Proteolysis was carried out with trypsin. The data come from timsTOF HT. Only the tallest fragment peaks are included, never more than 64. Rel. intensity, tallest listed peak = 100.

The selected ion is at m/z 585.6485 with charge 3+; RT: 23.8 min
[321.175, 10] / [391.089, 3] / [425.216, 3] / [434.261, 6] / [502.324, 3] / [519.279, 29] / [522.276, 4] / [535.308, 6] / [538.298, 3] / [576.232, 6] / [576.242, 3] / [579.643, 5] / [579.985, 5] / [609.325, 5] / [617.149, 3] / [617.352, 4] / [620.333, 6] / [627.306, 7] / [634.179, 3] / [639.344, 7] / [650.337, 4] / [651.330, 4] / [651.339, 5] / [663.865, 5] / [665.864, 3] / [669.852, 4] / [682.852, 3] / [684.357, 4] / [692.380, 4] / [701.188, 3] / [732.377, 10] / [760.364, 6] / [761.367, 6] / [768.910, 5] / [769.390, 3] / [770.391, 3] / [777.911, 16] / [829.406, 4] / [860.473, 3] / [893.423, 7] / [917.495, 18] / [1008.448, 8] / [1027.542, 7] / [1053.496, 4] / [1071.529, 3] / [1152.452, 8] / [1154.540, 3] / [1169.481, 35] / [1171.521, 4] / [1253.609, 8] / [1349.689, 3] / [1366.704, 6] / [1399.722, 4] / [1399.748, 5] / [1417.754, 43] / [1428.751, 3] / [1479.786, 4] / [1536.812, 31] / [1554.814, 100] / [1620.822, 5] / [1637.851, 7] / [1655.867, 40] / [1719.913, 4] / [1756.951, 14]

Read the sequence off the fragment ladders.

The precursor's neutral mass is 1753.924 Da, given m/z 585.6485 and charge 3+.

Beginning at water plus a proton (19.018), read the y ions from the C-terminus:
y ion 502.324: +483.306 = residues left unassigned
y ion 617.352: +115.028 = D
y ion 732.377: +115.025 = D
y ion 860.473: +128.096 = K
y ion 917.495: +57.022 = G
y ion 1417.754: +500.259 = residues left unassigned
y ion 1554.814: +137.060 = H
y ion 1655.867: +101.053 = T
From the final y ion to the whole peptide (MH+): 99.06 = V

b fragments, read from the N-terminus, starting with one proton (1.007):
b ion 425.216: +424.209 = residues left unassigned
b ion 538.298: +113.082 = L/I
b ion 639.344: +101.046 = T
b ion 1253.609: +614.265 = residues left unassigned
b ion 1366.704: +113.095 = L/I
b ion 1479.786: +113.082 = L/I
From the final b ion to the full peptide (MH+, water subtracted): 257.13 = perhaps A + W, or E + K, or R + T (order unknown)

The complement of y 1417.754 lies 87.03 from b 425.216: S
The complement of y 917.495 lies 199.10 from b 639.344: perhaps A + Q (order unknown)

Partial sequence: VTHSLT<gap 199.10>GKDDLL<gap 257.13>. L is written for L/I.

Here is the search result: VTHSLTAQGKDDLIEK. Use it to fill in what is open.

AQ weighs 199.096, for the gap of 199.10.
EK weighs 257.138, for the gap of 257.13.
Calculated mass 1753.921 Da; observed 1753.924 Da.

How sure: 0.99
Peaks accounted for: 502.324: y4; 617.352: y5; 732.377: y6; 860.473: y7; 917.495: y8; 609.325: y11(2+); 665.864: y12(2+); 1417.754: y13; 1554.814: y14; 777.911: y14(2+); 1655.867: y15; 425.216: b4; 538.298: b5; 639.344: b6; 1253.609: b12; 627.306: b12(2+); 1366.704: b13; 1479.786: b14; 1027.542: y9-H2O; 1399.748: y13-H2O; 1536.812: y14-H2O; 768.910: y14-H2O(2+); 769.390: y14-NH3(2+); 1637.851: y15-H2O; 692.380: b7-H2O; 579.643: p-H2O(3+)